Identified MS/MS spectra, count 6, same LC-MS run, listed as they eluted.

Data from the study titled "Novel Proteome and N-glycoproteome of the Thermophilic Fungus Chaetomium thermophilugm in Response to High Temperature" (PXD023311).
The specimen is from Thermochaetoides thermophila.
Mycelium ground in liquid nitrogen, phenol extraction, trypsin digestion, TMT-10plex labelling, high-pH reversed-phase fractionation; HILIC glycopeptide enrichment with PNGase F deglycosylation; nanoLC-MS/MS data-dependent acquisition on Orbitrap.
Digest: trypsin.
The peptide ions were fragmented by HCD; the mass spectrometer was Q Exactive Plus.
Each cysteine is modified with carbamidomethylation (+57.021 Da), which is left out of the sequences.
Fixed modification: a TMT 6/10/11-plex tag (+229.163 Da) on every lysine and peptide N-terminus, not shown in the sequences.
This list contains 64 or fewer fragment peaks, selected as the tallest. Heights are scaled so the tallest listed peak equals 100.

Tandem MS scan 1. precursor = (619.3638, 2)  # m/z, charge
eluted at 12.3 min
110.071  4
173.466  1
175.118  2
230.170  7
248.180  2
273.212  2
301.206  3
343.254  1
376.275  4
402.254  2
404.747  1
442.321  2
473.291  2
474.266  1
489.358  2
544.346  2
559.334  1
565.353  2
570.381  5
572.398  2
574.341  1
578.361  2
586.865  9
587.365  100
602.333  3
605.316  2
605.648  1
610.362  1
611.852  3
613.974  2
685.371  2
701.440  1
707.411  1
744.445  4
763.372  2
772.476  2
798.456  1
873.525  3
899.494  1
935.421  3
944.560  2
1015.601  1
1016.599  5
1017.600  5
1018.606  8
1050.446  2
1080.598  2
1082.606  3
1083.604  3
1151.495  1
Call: ATAEM(+15.99)IK
Conf.: probable
Error: -1.9 ppm
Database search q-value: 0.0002
Organism: Chaetomium thermophilum
Measured neutral mass: 1236.713 Da
Interpreted peaks: whole tag at 230.170 | a1 at 273.212 | b1 at 301.206 | y1 at 376.275 | b2 at 402.254 | b3 at 473.291 | y2 at 489.358 | y3-CH4SO at 572.398 | a4 at 574.341 | parent-CH4SO++ at 587.365 | b4 at 602.333 | parent-H2O++ at 610.362 | b5-CH4SO at 685.371 | y4-CH4SO at 701.440 | y5-CH4SO at 772.476 | b6-CH4SO at 798.456 | y6-CH4SO at 873.525

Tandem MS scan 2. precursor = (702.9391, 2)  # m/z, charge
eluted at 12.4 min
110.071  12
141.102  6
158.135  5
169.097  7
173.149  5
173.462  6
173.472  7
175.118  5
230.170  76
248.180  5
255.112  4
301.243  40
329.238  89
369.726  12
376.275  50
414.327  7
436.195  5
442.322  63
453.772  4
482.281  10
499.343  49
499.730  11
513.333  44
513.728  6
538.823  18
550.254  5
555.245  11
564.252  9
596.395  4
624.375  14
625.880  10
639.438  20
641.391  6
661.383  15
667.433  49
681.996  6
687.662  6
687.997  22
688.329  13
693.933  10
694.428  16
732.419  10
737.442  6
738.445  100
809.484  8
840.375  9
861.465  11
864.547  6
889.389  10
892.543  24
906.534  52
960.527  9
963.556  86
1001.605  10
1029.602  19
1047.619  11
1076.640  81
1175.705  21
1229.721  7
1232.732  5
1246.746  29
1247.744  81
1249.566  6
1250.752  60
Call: VLGPAPQHK
Conf.: confident
Error: -1.3 ppm
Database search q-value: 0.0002
Organism: Chaetomium thermophilum
Measured neutral mass: 1403.864 Da
Interpreted peaks: imm(H) at 110.071 | PA-CO internal at 141.102 | PA internal at 169.097 | whole tag at 230.170 | a1 at 301.243 | b1 at 329.238 | y4++ at 369.726 | y1 at 376.275 | a2 at 414.327 | b2 at 442.322 | y6++ at 453.772 | y7++ at 482.281 | b3 at 499.343 | y2 at 513.333 | y8++ at 538.823 | b4 at 596.395 | a5 at 639.438 | y3 at 641.391 | b5 at 667.433 | parent-H2O++ at 693.933 | parent-NH3++ at 694.428 | y4 at 738.445 | y5 at 809.484 | a7 at 864.547 | b7 at 892.543 | y6 at 906.534 | y7 at 963.556 | a8 at 1001.605 | b8 at 1029.602 | y8 at 1076.640

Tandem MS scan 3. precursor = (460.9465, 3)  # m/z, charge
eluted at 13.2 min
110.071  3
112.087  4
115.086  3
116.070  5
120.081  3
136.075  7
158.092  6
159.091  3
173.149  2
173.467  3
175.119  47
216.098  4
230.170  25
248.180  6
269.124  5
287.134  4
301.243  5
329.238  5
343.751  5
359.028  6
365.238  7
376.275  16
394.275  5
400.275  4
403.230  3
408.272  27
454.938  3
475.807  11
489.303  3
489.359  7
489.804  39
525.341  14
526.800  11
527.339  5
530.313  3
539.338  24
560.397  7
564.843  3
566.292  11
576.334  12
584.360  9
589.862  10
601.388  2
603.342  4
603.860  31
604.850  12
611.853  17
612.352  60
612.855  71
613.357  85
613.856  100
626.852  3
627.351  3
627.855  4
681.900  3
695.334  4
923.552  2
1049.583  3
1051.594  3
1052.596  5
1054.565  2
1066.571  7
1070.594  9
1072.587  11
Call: VKEYVER
Conf.: confident
Error: -0.1 ppm
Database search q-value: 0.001
Organism: Chaetomium thermophilum
Measured neutral mass: 1379.818 Da
Interpreted peaks: imm(R-NH3) at 112.087 | imm(Y) at 136.075 | y1-NH3 at 158.092 | y1 at 175.119 | whole tag at 230.170 | y2-NH3 at 287.134 | a1 at 301.243 | b1 at 329.238 | b2++ at 343.751 | y3 at 403.230 | b3++ at 408.272 | parent-H2O+++ at 454.938 | b4++ at 489.804 | y6++ at 526.800 | b5++ at 539.338 | y4 at 566.292 | b6++ at 603.860 | y5 at 695.334 | y6 at 1052.596

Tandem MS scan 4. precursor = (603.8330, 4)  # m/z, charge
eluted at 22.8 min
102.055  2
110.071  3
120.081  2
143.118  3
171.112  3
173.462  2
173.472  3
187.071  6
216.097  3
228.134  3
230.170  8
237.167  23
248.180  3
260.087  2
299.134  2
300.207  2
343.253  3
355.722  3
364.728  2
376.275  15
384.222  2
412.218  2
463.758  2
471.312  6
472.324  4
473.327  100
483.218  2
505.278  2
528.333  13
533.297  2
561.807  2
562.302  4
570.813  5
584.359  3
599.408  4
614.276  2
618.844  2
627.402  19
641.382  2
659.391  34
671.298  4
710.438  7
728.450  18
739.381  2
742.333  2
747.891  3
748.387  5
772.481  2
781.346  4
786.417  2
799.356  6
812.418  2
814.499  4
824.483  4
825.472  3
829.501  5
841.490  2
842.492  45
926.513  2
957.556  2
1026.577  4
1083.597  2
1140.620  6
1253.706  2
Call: LQGVTNPSGGLSDGAGLGEPK
Conf.: confident
Error: -1.4 ppm
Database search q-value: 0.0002
Organism: Chaetomium thermophilum
Measured neutral mass: 2411.303 Da
Interpreted peaks: imm(E) at 102.055 | GL-CO internal at 143.118 | GL internal at 171.112 | GE internal at 187.071 | TN internal at 216.097 | GGL internal at 228.134 | whole tag at 230.170 | y2++ at 237.167 | SDG internal at 260.087 | NPS internal at 299.134 | b1 at 343.253 | y1 at 376.275 | VTNP internal at 412.218 | b2 at 471.312 | y2 at 473.327 | b3 at 528.333 | y3-H2O at 584.359 | a4 at 599.408 | b4 at 627.402 | y4-H2O at 641.382 | y4 at 659.391 | b5-H2O at 710.438 | b5 at 728.450 | y5 at 772.481 | a6 at 814.499 | b6-H2O at 824.483 | b6-NH3 at 825.472 | y6 at 829.501 | b6 at 842.492 | y8 at 957.556 | b8 at 1026.577 | b9 at 1083.597 | b10 at 1140.620 | b11 at 1253.706

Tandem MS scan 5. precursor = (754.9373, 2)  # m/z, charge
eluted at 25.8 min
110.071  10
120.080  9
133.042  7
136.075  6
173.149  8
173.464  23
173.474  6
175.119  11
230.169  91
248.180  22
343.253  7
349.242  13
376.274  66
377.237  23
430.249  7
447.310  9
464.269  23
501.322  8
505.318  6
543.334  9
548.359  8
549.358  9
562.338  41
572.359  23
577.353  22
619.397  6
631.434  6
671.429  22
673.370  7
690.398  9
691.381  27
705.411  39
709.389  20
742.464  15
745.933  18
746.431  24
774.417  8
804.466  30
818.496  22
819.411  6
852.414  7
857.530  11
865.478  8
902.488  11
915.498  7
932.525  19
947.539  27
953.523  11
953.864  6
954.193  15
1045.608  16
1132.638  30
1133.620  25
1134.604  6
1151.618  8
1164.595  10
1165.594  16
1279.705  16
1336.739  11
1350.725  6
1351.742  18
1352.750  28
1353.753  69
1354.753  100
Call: FSLQLEGEK
Conf.: confident
Error: -3.4 ppm
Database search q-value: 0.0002
Organism: Chaetomium thermophilum
Measured neutral mass: 1507.860 Da
Interpreted peaks: imm(F) at 120.080 | whole tag at 230.169 | a1 at 349.242 | y1 at 376.274 | b1 at 377.237 | b2 at 464.269 | y2 at 505.318 | a3 at 549.358 | y3 at 562.338 | b3 at 577.353 | y4-H2O at 673.370 | y4 at 691.381 | b4 at 705.411 | parent-H2O++ at 745.933 | parent-NH3++ at 746.431 | y5 at 804.466 | b5 at 818.496 | y6-NH3 at 915.498 | y6 at 932.525 | b6 at 947.539 | y7 at 1045.608 | y8 at 1132.638

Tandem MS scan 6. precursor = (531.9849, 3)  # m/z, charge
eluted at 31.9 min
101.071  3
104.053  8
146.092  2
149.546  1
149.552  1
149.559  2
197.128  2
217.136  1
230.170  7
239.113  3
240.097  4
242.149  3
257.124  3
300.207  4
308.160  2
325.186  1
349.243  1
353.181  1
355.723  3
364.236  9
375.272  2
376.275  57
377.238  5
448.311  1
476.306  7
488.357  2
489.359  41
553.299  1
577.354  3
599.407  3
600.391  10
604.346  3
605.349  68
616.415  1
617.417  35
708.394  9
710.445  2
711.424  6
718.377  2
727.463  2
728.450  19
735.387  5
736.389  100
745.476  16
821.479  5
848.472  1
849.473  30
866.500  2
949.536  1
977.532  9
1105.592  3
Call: FVEMIQQIK
Conf.: confident
Error: -2.3 ppm
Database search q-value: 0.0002
Organism: Chaetomium thermophilum
Measured neutral mass: 1592.933 Da
Interpreted peaks: imm(Q) at 101.071 | imm(M) at 104.053 | whole tag at 230.170 | IQ internal at 242.149 | QQ internal at 257.124 | a1 at 349.243 | y1 at 376.275 | b1 at 377.238 | a2 at 448.311 | b2 at 476.306 | y2 at 489.359 | a3 at 577.354 | y3-H2O at 599.407 | y3-NH3 at 600.391 | b3 at 605.349 | y3 at 617.417 | a4 at 708.394 | b4-H2O at 718.377 | y4-H2O at 727.463 | y4-NH3 at 728.450 | b4 at 736.389 | y4 at 745.476 | a5 at 821.479 | b5 at 849.473 | a6 at 949.536 | b6 at 977.532 | b7 at 1105.592